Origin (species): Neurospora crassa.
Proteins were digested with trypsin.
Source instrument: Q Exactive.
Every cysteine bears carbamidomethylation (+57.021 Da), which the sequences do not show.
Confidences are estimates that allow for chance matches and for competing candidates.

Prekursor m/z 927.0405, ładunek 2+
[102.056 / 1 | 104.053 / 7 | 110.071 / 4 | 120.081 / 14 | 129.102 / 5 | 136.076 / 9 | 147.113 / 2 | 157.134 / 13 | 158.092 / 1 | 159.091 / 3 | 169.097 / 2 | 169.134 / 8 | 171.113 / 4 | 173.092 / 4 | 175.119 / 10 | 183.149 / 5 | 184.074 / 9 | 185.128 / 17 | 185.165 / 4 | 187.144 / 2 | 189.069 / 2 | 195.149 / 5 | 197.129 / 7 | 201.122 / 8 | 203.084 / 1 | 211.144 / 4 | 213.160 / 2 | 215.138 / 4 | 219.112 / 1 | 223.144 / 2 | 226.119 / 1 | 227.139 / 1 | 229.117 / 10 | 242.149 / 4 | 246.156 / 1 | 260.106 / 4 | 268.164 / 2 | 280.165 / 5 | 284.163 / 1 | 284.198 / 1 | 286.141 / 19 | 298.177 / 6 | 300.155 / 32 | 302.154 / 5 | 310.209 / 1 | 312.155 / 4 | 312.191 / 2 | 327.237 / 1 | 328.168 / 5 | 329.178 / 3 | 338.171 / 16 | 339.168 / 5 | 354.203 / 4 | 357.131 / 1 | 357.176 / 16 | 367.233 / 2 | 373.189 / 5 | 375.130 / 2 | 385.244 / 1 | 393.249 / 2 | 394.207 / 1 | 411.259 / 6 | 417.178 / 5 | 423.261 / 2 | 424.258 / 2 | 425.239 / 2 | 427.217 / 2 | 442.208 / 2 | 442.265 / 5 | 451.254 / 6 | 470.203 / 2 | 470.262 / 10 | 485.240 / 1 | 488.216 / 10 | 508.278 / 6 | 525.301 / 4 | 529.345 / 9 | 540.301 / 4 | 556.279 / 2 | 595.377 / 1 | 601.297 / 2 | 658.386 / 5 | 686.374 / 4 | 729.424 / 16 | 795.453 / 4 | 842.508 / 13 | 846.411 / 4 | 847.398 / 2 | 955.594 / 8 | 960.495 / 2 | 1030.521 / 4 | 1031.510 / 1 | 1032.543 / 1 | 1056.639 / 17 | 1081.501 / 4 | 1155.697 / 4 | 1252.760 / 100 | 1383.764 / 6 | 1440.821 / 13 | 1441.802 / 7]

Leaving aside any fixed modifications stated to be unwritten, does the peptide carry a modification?
The answer is no.

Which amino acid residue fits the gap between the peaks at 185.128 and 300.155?
For a gap of 115.027, the match is aspartate (D), with residue mass 115.027.

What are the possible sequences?
ALDLGMPVTLIAEAVLAR
Conf.: high

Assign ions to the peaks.
102.056 [E immonium], 104.053 [M immonium], 157.134 [a2], 158.092 [y1-NH3], 169.134 [internal PV-CO], 171.113 [internal LG], 175.119 [y1], 185.128 [b2], 185.165 [internal VL-CO], 187.144 [internal TL-CO], 189.069 [internal GM], 197.129 [internal PV], 201.122 [internal VT], 213.160 [internal VL], 215.138 [internal TL], 229.117 [internal LD], 246.156 [y2], 280.165 [internal PVT-H2O], 284.198 [internal AVL], 286.141 [internal DLG], 298.177 [internal PVT], 300.155 [b3], 302.154 [internal LGM], 328.168 [internal MPV], 411.259 [internal PVTL], 417.178 [internal DLGM], 442.265 [a5], 470.262 [b5], 529.345 [y5], 595.377 [internal PVTLIA], 601.297 [b6], 658.386 [y6], 729.424 [y7], 842.508 [y8], 955.594 [y9], 1056.639 [y10], 1155.697 [y11], 1252.760 [y12], 1440.821 [y14]